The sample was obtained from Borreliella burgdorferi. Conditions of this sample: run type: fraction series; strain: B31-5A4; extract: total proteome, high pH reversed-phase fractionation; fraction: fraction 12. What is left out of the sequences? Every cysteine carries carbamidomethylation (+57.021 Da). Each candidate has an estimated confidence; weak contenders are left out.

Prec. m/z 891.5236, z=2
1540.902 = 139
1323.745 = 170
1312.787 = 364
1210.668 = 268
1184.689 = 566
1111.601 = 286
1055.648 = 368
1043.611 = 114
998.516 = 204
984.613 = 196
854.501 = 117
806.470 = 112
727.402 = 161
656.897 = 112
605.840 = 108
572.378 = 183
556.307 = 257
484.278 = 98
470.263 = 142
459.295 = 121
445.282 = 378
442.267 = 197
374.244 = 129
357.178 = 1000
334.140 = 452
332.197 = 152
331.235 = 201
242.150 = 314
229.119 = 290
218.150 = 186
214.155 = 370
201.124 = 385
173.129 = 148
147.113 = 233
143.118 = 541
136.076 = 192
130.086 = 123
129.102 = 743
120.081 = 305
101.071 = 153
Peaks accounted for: no assignments
Peptide: unknown